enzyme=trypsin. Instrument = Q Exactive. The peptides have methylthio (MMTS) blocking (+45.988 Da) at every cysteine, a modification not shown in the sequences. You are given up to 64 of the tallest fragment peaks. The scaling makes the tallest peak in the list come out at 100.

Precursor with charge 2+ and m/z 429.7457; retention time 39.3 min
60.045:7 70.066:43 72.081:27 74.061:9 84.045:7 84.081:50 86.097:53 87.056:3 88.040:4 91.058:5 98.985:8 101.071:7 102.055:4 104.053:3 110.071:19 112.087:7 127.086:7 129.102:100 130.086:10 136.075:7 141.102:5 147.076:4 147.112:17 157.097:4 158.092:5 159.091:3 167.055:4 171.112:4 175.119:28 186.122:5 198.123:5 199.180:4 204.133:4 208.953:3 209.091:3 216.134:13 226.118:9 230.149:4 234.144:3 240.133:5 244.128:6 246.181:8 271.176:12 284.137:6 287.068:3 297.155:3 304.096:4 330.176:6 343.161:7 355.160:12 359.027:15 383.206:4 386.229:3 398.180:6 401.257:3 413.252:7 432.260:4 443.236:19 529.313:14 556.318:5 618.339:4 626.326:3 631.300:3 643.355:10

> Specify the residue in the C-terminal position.
That is lysine (K).

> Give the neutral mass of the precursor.
857.477 Da, from (m/z − 1.00728) × 2.

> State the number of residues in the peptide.
7 amino acid residues.

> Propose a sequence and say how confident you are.
SKNPWVK
Confidence: almost certain, 99%
Runners-up: -

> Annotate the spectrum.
{"147.112": "y1", "246.181": "y2", "432.260": "y3", "529.313": "y4", "643.355": "y5", "386.229": "y6(2+)", "216.134": "b2", "330.176": "b3", "129.102": "y1-H2O", "130.086": "y1-NH3", "626.326": "y5-NH3", "198.123": "b2-H2O", "60.045": "a1", "383.206": "int(PWV)", "398.180": "int(NPW)", "70.066": "imm. P", "72.081": "imm. V", "84.081": "imm. K-NH3", "87.056": "imm. N", "159.091": "imm. W"}